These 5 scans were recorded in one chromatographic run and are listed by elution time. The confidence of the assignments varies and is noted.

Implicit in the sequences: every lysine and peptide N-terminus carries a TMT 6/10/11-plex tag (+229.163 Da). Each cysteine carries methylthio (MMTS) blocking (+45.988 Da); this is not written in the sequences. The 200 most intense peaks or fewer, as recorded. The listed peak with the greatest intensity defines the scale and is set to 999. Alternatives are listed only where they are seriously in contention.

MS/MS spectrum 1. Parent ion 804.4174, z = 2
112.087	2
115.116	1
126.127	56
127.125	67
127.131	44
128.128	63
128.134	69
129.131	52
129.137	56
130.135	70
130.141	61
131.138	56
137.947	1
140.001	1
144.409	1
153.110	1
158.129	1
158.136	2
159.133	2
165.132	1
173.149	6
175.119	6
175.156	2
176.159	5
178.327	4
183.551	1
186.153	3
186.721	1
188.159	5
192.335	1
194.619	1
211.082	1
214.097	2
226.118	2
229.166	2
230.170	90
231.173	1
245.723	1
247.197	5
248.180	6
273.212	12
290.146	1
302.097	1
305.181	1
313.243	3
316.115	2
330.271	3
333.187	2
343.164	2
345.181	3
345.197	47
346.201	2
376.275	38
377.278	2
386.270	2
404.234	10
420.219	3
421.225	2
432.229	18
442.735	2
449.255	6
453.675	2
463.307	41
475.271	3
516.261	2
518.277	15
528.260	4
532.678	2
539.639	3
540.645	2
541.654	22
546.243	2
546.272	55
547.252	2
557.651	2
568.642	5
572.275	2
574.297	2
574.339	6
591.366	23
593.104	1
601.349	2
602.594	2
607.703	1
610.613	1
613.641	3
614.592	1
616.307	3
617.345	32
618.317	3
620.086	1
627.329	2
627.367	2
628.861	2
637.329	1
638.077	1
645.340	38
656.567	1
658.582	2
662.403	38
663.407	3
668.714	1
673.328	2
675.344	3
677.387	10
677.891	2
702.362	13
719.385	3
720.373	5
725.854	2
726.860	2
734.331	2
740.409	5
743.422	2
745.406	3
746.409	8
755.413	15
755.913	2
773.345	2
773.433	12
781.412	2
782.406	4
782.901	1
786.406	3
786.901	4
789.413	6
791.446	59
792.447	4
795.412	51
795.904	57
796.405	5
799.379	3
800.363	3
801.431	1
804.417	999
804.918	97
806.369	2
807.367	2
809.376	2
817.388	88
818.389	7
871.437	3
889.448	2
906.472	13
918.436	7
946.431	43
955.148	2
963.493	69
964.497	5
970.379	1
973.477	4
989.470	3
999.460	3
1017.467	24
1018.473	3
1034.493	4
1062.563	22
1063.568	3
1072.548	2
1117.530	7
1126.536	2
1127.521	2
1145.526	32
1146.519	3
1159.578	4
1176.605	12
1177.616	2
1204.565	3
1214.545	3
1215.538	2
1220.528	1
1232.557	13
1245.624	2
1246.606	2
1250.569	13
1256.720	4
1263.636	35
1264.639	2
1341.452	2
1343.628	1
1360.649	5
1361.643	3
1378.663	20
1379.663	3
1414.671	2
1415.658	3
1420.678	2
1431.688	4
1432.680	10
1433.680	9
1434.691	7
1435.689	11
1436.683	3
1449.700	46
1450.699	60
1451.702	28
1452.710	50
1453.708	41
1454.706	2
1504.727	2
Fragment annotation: {"376.28": "y1 +K", "463.31": "y2 +S", "591.37": "y3 +Q", "662.40": "y4 +A", "791.45": "y5 +E", "906.47": "y6 +D", "963.49": "y7 +G", "1062.56": "y8 +V", "1176.61": "y9 +N", "1263.64": "y10 +S", "345.20": "b1 +D", "432.23": "b2 +S", "546.27": "b3 +N", "645.34": "b4 +V", "702.36": "b5 +G", "817.39": "b6 +D", "946.43": "b7 +E", "1017.47": "b8 +A", "1145.53": "b9 +Q", "1232.56": "b10 +S", "574.34": "y3-NH3", "773.43": "y5-H2O", "889.45": "y6-NH3", "1159.58": "y9-NH3", "1245.62": "y10-H2O", "1246.61": "y10-NH3", "528.26": "b3-H2O", "627.33": "b4-H2O", "799.38": "b6-H2O", "800.36": "b6-NH3", "999.46": "b8-H2O", "1127.52": "b9-H2O", "1214.55": "b10-H2O", "404.23": "a2", "518.28": "a3", "617.35": "a4", "918.44": "a7", "989.47": "a8", "1117.53": "a9", "1204.57": "a10", "795.41": "p-H2O²⁺", "795.90": "p-NH3²⁺", "804.42": "p²⁺", "302.10": "GDE internal", "316.12": "DEA internal", "230.17": "tag ion", "126.13": "tag reporter", "127.13": "tag reporter", "127.13": "tag reporter", "128.13": "tag reporter", "128.13": "tag reporter", "129.13": "tag reporter", "129.14": "tag reporter", "130.14": "tag reporter", "130.14": "tag reporter", "131.14": "tag reporter", "231.17": "tag ion M+1", "346.20": "b1 M+1", "377.28": "y1 M+1", "663.41": "y4 M+1", "792.45": "y5 M+1", "796.41": "p-NH3²⁺ M+1", "804.92": "p²⁺ M+1", "818.39": "b6 M+1", "964.50": "y7 M+1", "1018.47": "b8 M+1", "1063.57": "y8 M+1", "1146.52": "b9 M+1", "1177.62": "y9 M+1", "1215.54": "b10-H2O M+1", "1264.64": "y10 M+1"}
Possible peptides:
  DSNVGDEAQSK (confidence 75%)

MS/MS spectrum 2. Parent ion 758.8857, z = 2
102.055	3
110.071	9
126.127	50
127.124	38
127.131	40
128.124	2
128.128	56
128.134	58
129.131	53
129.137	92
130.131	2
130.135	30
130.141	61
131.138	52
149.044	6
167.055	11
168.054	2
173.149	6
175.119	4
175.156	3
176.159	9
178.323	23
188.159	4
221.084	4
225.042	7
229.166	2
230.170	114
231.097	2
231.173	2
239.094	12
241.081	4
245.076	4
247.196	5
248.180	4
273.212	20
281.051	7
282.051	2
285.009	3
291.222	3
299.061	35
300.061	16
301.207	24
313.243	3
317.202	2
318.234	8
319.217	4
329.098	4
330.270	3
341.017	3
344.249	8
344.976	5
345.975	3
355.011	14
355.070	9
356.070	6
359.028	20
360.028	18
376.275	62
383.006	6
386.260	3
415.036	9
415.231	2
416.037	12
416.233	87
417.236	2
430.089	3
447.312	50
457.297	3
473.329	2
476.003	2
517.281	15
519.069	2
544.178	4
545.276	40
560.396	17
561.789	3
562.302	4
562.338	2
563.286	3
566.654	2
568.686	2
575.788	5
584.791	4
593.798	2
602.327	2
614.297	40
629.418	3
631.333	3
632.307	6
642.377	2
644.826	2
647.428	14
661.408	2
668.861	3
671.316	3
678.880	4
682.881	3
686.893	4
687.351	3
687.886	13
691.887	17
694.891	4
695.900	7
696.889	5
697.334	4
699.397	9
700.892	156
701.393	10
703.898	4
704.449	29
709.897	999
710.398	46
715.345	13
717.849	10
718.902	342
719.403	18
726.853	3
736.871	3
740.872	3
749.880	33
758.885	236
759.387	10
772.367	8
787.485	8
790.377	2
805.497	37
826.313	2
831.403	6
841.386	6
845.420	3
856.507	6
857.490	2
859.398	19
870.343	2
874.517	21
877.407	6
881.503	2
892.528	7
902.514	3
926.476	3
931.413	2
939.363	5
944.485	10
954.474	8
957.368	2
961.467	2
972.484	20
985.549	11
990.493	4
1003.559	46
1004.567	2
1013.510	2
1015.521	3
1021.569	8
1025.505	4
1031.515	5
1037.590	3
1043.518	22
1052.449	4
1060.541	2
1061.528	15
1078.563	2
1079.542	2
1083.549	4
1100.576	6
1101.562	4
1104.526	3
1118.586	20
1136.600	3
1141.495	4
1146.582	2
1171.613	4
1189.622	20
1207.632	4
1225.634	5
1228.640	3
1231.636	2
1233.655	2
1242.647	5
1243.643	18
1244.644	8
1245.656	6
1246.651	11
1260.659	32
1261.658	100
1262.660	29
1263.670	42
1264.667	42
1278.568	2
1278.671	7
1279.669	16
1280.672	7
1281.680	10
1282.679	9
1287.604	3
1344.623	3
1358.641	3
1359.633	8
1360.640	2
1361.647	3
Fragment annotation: {"376.28": "y1 +K", "447.31": "y2 +A", "560.40": "y3 +I", "647.43": "y4 +S", "704.45": "y5 +G", "805.50": "y6 +T", "301.21": "b1 +A", "416.23": "b2 +D", "545.28": "b3 +E", "870.34": "b6 +S(ph)TG", "957.37": "b7 +S", "1141.50": "b9 +IA", "629.42": "y4-H2O", "787.49": "y6-H2O", "874.52": "y7-H3PO4", "1003.56": "y8-H3PO4", "1118.59": "y9-H3PO4", "614.30": "b4-H3PO4", "715.35": "b5-H3PO4", "772.37": "b6-H3PO4", "859.40": "b7-H3PO4", "939.36": "b7-H2O", "1052.45": "b8-H2O", "1043.52": "b9-H3PO4", "273.21": "a1", "517.28": "a3", "709.90": "p-H3PO4²⁺", "749.88": "p-H2O²⁺", "758.89": "p²⁺", "245.08": "DE internal", "102.06": "E immonium", "230.17": "tag ion", "126.13": "tag reporter", "127.12": "tag reporter", "127.13": "tag reporter", "128.12": "tag reporter", "128.13": "tag reporter", "128.13": "tag reporter", "129.13": "tag reporter", "129.14": "tag reporter", "130.13": "tag reporter", "130.14": "tag reporter", "130.14": "tag reporter", "131.14": "tag reporter", "231.17": "tag ion M+1", "417.24": "b2 M+1", "710.40": "p-H3PO4²⁺ M+1", "759.39": "p²⁺ M+1", "1004.57": "y8-H3PO4 M+1"}
Possible peptides:
  ADES(ph)TGSIAK (confidence 98%)
Intensity explained: 62%
Termini: one end was not made by the enzyme

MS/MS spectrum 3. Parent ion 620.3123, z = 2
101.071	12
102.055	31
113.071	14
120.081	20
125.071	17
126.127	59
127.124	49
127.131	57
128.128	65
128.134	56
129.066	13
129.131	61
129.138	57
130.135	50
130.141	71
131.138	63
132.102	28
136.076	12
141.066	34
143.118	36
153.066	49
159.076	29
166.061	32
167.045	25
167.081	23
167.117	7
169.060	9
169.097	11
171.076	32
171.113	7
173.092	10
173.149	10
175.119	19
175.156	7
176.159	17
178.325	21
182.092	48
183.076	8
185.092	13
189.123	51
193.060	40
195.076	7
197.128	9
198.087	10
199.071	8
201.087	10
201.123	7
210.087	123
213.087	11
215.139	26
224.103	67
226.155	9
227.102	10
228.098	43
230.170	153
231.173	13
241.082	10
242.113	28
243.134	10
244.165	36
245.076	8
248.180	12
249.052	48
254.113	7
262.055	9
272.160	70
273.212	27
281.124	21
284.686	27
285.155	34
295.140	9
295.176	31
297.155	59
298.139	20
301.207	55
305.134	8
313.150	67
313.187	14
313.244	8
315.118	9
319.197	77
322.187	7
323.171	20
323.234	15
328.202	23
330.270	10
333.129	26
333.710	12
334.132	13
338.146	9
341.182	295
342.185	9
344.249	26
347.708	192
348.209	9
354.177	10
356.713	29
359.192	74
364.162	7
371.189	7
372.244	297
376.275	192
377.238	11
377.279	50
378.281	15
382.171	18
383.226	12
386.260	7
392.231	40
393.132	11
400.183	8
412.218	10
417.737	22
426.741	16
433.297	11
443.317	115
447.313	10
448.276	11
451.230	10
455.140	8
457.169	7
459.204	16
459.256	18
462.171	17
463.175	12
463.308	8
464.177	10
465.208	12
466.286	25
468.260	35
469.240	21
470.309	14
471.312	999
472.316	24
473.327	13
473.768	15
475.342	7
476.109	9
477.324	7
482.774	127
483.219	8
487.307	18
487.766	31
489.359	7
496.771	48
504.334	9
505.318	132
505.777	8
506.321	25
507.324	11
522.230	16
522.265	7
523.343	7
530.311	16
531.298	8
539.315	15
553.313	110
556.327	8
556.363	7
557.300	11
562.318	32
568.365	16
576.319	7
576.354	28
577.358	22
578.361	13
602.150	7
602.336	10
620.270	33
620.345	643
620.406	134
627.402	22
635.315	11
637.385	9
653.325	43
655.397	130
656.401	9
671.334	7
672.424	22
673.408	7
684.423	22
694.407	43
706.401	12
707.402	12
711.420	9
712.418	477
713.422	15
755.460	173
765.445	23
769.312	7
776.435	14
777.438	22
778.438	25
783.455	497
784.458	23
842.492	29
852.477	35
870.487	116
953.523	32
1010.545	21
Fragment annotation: {"132.10": "y1 +I", "189.12": "y2 +G", "457.17": "y4 +ST(ph)", "769.31": "y8", "301.21": "b1 +A", "372.24": "b2 +A", "471.31": "b3 +V", "568.37": "b4 +P", "655.40": "b5 +S", "712.42": "b6 +G", "783.46": "b7 +A", "870.49": "b8 +S", "171.11": "y2-H2O", "272.16": "y3-H3PO4", "359.19": "y4-H3PO4", "671.33": "y8-H3PO4", "637.39": "b5-H2O", "694.41": "b6-H2O", "765.45": "b7-H2O", "852.48": "b8-H2O", "953.52": "b9-H3PO4", "1010.55": "b10-H3PO4", "273.21": "a1", "344.25": "a2", "443.32": "a3", "627.40": "a5", "684.42": "a6", "755.46": "a7", "842.49": "a8", "101.07": "GA-CO internal", "129.07": "GA internal", "141.07": "AS-H2O internal", "159.08": "AS internal", "167.08": "PS-H2O internal", "185.09": "PS internal", "197.13": "VP internal", "224.10": "PSG-H2O internal", "242.11": "PSG internal", "313.15": "PSGA internal", "341.18": "VPSG internal", "400.18": "PSGAS internal", "230.17": "tag ion", "126.13": "tag reporter", "127.12": "tag reporter", "127.13": "tag reporter", "128.13": "tag reporter", "128.13": "tag reporter", "129.13": "tag reporter", "129.14": "tag reporter", "130.14": "tag reporter", "130.14": "tag reporter", "131.14": "tag reporter", "231.17": "tag ion M+1", "342.19": "VPSG internal M+1", "472.32": "b3 M+1", "656.40": "b5 M+1", "713.42": "b6 M+1", "784.46": "b7 M+1"}
Possible peptides:
  AAVPSGAST(ph)GI (confidence 95%)
Intensity explained: 55%
Termini: one end was not made by the enzyme

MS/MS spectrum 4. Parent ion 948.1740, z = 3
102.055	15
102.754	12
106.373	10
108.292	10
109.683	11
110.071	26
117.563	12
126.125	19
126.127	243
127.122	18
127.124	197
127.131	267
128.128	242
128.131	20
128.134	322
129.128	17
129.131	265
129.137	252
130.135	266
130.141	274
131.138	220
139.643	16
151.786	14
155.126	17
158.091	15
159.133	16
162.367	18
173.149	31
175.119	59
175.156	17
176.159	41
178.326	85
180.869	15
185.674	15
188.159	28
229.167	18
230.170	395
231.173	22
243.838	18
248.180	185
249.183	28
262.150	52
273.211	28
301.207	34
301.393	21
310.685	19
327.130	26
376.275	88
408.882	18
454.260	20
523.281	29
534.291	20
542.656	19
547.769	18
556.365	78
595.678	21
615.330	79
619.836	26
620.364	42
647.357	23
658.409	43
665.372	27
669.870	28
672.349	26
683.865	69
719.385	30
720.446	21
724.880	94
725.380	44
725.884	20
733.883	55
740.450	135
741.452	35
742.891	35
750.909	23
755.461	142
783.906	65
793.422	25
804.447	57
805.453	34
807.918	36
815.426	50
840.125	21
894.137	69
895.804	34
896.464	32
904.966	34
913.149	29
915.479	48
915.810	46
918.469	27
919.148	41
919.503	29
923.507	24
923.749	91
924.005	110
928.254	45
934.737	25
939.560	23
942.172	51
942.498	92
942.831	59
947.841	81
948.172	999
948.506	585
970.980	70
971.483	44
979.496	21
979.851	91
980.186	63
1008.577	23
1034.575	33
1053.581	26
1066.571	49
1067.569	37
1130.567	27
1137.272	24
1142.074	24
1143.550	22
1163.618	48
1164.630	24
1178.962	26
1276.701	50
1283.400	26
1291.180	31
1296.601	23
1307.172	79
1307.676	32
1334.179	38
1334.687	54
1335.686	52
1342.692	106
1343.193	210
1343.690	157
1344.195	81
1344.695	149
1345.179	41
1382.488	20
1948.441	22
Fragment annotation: {"175.12": "y1 +R", "262.15": "y2 +S", "1034.58": "y7", "1163.62": "y8 +E", "1276.70": "y9 +L", "1008.58": "b4", "619.84": "b6²⁺ +ET", "683.87": "b7²⁺ +Q", "719.39": "b8²⁺ +A", "783.91": "b9²⁺ +E", "904.97": "b11²⁺ +LE", "1291.18": "b16²⁺", "158.09": "y1-NH3", "942.17": "p-H2O³⁺", "948.17": "p³⁺", "102.06": "E immonium", "230.17": "tag ion", "126.13": "tag reporter", "126.13": "tag reporter", "127.12": "tag reporter", "127.12": "tag reporter", "127.13": "tag reporter", "128.13": "tag reporter", "128.13": "tag reporter", "128.13": "tag reporter", "129.13": "tag reporter", "129.13": "tag reporter", "129.14": "tag reporter", "130.14": "tag reporter", "130.14": "tag reporter", "131.14": "tag reporter", "231.17": "tag ion M+1", "948.51": "p³⁺ M+1", "1164.63": "y8 M+1"}
Possible peptides:
  Q(deam)KYEETQAELEASQKESR (confidence 85%)
Intensity explained: 53%
Source protein: Myosin-4 (Myh4, Q5SX39)

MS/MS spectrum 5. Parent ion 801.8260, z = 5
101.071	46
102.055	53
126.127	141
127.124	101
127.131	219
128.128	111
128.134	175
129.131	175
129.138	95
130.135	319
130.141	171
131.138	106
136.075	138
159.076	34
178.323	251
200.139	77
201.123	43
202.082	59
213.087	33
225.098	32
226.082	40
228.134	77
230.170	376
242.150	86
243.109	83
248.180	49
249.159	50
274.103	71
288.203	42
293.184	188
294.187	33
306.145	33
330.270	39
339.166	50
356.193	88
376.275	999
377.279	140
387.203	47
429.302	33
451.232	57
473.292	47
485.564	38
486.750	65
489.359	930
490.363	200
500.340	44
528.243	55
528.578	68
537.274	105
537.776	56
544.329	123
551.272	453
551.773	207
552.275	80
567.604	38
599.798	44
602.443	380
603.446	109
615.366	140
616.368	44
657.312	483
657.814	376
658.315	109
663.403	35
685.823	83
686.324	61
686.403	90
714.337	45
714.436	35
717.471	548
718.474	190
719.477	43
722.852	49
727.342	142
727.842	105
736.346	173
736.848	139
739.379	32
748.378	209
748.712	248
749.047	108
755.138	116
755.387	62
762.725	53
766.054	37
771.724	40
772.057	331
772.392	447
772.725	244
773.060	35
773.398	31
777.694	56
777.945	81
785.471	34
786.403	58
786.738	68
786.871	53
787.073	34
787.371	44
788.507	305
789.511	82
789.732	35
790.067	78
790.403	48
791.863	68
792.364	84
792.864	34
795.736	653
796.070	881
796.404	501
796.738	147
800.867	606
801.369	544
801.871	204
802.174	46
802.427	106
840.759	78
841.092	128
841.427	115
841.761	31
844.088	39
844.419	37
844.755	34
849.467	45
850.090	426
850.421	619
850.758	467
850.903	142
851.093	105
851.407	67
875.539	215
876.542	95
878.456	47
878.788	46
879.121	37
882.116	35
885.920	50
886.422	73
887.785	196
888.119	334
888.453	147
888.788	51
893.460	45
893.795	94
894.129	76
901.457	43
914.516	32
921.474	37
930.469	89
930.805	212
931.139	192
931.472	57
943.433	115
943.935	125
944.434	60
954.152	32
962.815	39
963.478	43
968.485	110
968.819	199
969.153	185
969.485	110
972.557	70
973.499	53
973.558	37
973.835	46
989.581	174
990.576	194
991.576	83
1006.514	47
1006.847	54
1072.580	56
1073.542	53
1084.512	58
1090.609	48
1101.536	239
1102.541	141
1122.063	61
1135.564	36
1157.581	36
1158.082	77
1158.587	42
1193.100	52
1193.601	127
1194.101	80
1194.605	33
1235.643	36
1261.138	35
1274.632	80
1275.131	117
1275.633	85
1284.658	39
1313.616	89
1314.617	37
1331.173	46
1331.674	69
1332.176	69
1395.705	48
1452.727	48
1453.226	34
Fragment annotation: {"376.28": "y1 +K", "489.36": "y2 +L", "602.44": "y3 +L", "717.47": "y4 +D", "788.51": "y5 +A", "875.54": "y6 +S", "989.58": "y7 +N", "387.20": "b4²⁺", "901.46": "b5 +Q", "451.23": "b5²⁺", "486.75": "b6²⁺ +A", "1101.54": "b7 +E", "551.27": "b7²⁺", "599.80": "b8²⁺ +P", "1313.62": "b9 +D", "657.31": "b9²⁺", "685.82": "b10²⁺ +G", "736.35": "b11²⁺ +T", "885.92": "b14²⁺ +EVA", "943.43": "b15²⁺ +D", "1122.06": "b16²⁺ +K", "748.38": "b16³⁺", "1157.58": "b17²⁺ +A", "772.06": "b17³⁺", "1193.10": "b18²⁺ +A", "795.74": "b18³⁺", "1274.63": "b19²⁺ +Y", "850.09": "b19³⁺", "1331.17": "b20²⁺ +L", "887.79": "b20³⁺", "930.47": "b21³⁺ +Q", "968.49": "b22³⁺ +N", "972.56": "y7-NH3", "755.39": "b4-H2O", "1084.51": "b7-NH3", "727.34": "b11-H2O²⁺", "791.86": "b12-H2O²⁺", "1073.54": "a7", "159.08": "GT internal", "200.14": "NL-CO internal", "202.08": "NS internal", "213.09": "PD internal", "228.13": "NL internal", "242.15": "LQ internal", "243.11": "QN internal", "274.10": "DGT internal", "306.15": "AAY internal", "356.19": "LQN internal", "429.30": "KA internal", "473.29": "DK internal", "500.34": "KAA internal", "544.33": "ADK internal", "615.37": "ADKA internal", "663.40": "KAAY internal", "101.07": "Q immonium", "102.06": "E immonium", "136.08": "Y immonium", "230.17": "tag ion", "126.13": "tag reporter", "127.12": "tag reporter", "127.13": "tag reporter", "128.13": "tag reporter", "128.13": "tag reporter", "129.13": "tag reporter", "129.14": "tag reporter", "130.14": "tag reporter", "130.14": "tag reporter", "131.14": "tag reporter", "377.28": "y1 M+1", "490.36": "y2 M+1", "551.77": "b7²⁺ M+1", "552.28": "b7²⁺ M+2", "603.45": "y3 M+1", "616.37": "ADKA internal M+1", "657.81": "b9²⁺ M+1", "658.32": "b9²⁺ M+2", "686.32": "b10²⁺ M+1", "718.47": "y4 M+1", "719.48": "y4 M+2", "727.84": "b11-H2O²⁺ M+1", "736.85": "b11²⁺ M+1", "748.71": "b16³⁺ M+1", "749.05": "b16³⁺ M+2", "772.39": "b17³⁺ M+1", "772.73": "b17³⁺ M+2", "773.06": "b17³⁺ M+3", "789.51": "y5 M+1", "792.36": "b12-H2O²⁺ M+1", "792.86": "b12-H2O²⁺ M+2", "796.07": "b18³⁺ M+1", "796.40": "b18³⁺ M+2", "796.74": "b18³⁺ M+3", "850.42": "b19³⁺ M+1", "850.76": "b19³⁺ M+2", "851.09": "b19³⁺ M+3", "876.54": "y6 M+1", "886.42": "b14²⁺ M+1", "888.12": "b20³⁺ M+1", "888.45": "b20³⁺ M+2", "888.79": "b20³⁺ M+3", "930.81": "b21³⁺ M+1", "931.14": "b21³⁺ M+2", "931.47": "b21³⁺ M+3", "943.94": "b15²⁺ M+1", "944.43": "b15²⁺ M+2", "968.82": "b22³⁺ M+1", "969.15": "b22³⁺ M+2", "969.49": "b22³⁺ M+3", "973.56": "y7-NH3 M+1", "1102.54": "b7 M+1", "1158.08": "b17²⁺ M+1", "1158.59": "b17²⁺ M+2", "1193.60": "b18²⁺ M+1", "1194.10": "b18²⁺ M+2", "1194.61": "b18²⁺ M+3", "1275.13": "b19²⁺ M+1", "1275.63": "b19²⁺ M+2", "1314.62": "b9 M+1", "1331.67": "b20²⁺ M+1", "1332.18": "b20²⁺ M+2"}
Possible peptides:
  Q(deam)REEQAEPDGTEVADKAAYLQNLNSADLLK (confidence 95%)
Intensity explained: 77%
Source protein: Myosin-1 (Myh1, Q5SX40)

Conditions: The sample analysed here came from Mus musculus. The sample: strain: C57BL/6J; material: quadriceps muscle; extract: TiO2 phosphopeptide enrichment (acetyl-lysine flow-through); sex: female; mixed groups: young, aged, aged + Corylin, pooled reference. Protease for the digest: trypsin. Instrument | Orbitrap Fusion Lumos.